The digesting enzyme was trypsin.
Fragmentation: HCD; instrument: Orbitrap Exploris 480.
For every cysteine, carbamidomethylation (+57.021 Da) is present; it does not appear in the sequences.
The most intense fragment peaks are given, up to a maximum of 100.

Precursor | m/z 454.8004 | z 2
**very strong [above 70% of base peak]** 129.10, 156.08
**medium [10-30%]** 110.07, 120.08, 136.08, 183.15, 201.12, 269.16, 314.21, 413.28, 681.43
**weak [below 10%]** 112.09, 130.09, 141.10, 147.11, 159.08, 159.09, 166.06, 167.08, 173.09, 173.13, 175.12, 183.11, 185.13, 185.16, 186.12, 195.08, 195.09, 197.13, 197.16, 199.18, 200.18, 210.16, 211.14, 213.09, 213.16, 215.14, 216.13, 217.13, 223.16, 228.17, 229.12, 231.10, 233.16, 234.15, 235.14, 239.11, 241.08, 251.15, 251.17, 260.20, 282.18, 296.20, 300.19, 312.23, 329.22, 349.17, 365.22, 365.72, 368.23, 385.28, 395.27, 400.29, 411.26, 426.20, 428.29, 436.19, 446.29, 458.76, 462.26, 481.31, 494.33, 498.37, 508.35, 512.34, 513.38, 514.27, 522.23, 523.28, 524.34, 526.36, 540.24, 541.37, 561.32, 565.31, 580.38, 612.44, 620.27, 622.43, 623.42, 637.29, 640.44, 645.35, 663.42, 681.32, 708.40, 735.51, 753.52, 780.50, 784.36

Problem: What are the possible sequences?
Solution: KVTVIVLH
Confidence in the match: 99%
Next best: none

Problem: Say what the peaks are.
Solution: [(110.07, "imm(H)"), (156.08, "y1"), (200.18, "a2"), (210.16, "b2-H2O"), (211.14, "b2-NH3"), (228.17, "b2"), (251.15, "y2-H2O"), (269.16, "y2"), (282.18, "internal VTV-H2O"), (296.20, "internal TVI-H2O"), (300.19, "internal VTV"), (312.23, "internal VIV"), (314.21, "internal TVI"), (329.22, "b3"), (368.23, "y3"), (400.29, "a4"), (411.26, "b4-NH3"), (413.28, "internal VTVI"), (428.29, "b4"), (446.29, "parent-NH3++"), (481.31, "y4"), (524.34, "b5-NH3"), (541.37, "b5"), (580.38, "y5"), (612.44, "a6"), (622.43, "b6-H2O"), (623.42, "b6-NH3"), (640.44, "b6"), (663.42, "y6-H2O"), (681.43, "y6"), (735.51, "b7-H2O"), (753.52, "b7"), (780.50, "y7")]

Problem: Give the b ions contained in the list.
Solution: b2, b3, b4, b5, b6 and b7.

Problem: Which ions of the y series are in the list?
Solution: y1, y2, y3, y4, y5, y6 and y7.